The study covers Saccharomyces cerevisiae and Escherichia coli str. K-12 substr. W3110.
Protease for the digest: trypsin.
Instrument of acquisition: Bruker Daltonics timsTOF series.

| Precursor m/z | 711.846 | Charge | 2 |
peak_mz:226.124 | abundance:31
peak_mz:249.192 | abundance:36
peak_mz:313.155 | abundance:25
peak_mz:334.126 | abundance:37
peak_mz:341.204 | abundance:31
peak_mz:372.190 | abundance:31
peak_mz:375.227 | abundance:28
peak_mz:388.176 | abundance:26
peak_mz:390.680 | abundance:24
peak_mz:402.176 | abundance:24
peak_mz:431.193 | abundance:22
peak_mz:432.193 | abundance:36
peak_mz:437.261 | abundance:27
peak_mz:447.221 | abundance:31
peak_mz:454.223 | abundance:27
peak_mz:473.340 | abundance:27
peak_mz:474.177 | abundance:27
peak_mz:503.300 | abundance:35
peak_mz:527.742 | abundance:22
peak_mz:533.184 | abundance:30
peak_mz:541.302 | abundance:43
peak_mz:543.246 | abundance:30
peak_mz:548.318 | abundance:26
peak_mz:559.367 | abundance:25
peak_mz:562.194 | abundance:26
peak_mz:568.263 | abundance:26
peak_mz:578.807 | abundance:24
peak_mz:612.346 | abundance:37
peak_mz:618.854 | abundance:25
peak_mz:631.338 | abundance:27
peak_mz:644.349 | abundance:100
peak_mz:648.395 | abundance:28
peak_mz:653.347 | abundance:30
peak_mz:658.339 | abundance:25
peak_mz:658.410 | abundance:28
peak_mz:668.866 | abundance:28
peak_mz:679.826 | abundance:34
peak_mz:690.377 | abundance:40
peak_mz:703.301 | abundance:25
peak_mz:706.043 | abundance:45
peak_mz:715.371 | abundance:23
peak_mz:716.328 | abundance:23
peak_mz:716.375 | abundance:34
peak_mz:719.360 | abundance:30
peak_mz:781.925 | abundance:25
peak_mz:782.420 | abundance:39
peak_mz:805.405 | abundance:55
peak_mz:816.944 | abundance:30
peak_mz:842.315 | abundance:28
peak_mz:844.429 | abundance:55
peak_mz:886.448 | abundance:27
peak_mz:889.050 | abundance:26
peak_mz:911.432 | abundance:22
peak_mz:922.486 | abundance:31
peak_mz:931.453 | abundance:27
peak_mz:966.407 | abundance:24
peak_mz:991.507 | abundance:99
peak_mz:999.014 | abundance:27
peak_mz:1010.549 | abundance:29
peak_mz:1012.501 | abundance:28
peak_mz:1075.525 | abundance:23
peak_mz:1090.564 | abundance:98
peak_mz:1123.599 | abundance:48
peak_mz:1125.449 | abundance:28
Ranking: {"ATC(cam)VFAEPQFRP": "75%"}
What each peak is:
peak_mz:226.124 | abundance:31 | id:unknown
peak_mz:249.192 | abundance:36 | id:unknown
peak_mz:313.155 | abundance:25 | id:unknown
peak_mz:334.126 | abundance:37 | id:unknown
peak_mz:341.204 | abundance:31 | id:unknown
peak_mz:372.190 | abundance:31 | id:unknown
peak_mz:375.227 | abundance:28 | id:unknown
peak_mz:388.176 | abundance:26 | id:unknown
peak_mz:390.680 | abundance:24 | id:unknown
peak_mz:402.176 | abundance:24 | id:unknown
peak_mz:431.193 | abundance:22 | id:unknown
peak_mz:432.193 | abundance:36 | id:b4
peak_mz:437.261 | abundance:27 | id:unknown
peak_mz:447.221 | abundance:31 | id:unknown
peak_mz:454.223 | abundance:27 | id:unknown
peak_mz:473.340 | abundance:27 | id:unknown
peak_mz:474.177 | abundance:27 | id:unknown
peak_mz:503.300 | abundance:35 | id:unknown
peak_mz:527.742 | abundance:22 | id:unknown
peak_mz:533.184 | abundance:30 | id:unknown
peak_mz:541.302 | abundance:43 | id:unknown
peak_mz:543.246 | abundance:30 | id:unknown
peak_mz:548.318 | abundance:26 | id:unknown
peak_mz:559.367 | abundance:25 | id:unknown
peak_mz:562.194 | abundance:26 | id:unknown
peak_mz:568.263 | abundance:26 | id:unknown
peak_mz:578.807 | abundance:24 | id:unknown
peak_mz:612.346 | abundance:37 | id:unknown
peak_mz:618.854 | abundance:25 | id:unknown
peak_mz:631.338 | abundance:27 | id:unknown
peak_mz:644.349 | abundance:100 | id:y5
peak_mz:648.395 | abundance:28 | id:unknown
peak_mz:653.347 | abundance:30 | id:unknown
peak_mz:658.339 | abundance:25 | id:unknown
peak_mz:658.410 | abundance:28 | id:unknown
peak_mz:668.866 | abundance:28 | id:unknown
peak_mz:679.826 | abundance:34 | id:unknown
peak_mz:690.377 | abundance:40 | id:unknown
peak_mz:703.301 | abundance:25 | id:unknown
peak_mz:706.043 | abundance:45 | id:unknown
peak_mz:715.371 | abundance:23 | id:unknown
peak_mz:716.328 | abundance:23 | id:unknown
peak_mz:716.375 | abundance:34 | id:unknown
peak_mz:719.360 | abundance:30 | id:unknown
peak_mz:781.925 | abundance:25 | id:unknown
peak_mz:782.420 | abundance:39 | id:unknown
peak_mz:805.405 | abundance:55 | id:unknown
peak_mz:816.944 | abundance:30 | id:unknown
peak_mz:842.315 | abundance:28 | id:unknown
peak_mz:844.429 | abundance:55 | id:y7
peak_mz:886.448 | abundance:27 | id:unknown
peak_mz:889.050 | abundance:26 | id:unknown
peak_mz:911.432 | abundance:22 | id:unknown
peak_mz:922.486 | abundance:31 | id:unknown
peak_mz:931.453 | abundance:27 | id:unknown
peak_mz:966.407 | abundance:24 | id:unknown
peak_mz:991.507 | abundance:99 | id:unknown
peak_mz:999.014 | abundance:27 | id:unknown
peak_mz:1010.549 | abundance:29 | id:unknown
peak_mz:1012.501 | abundance:28 | id:unknown
peak_mz:1075.525 | abundance:23 | id:unknown
peak_mz:1090.564 | abundance:98 | id:y9
peak_mz:1123.599 | abundance:48 | id:unknown
peak_mz:1125.449 | abundance:28 | id:unknown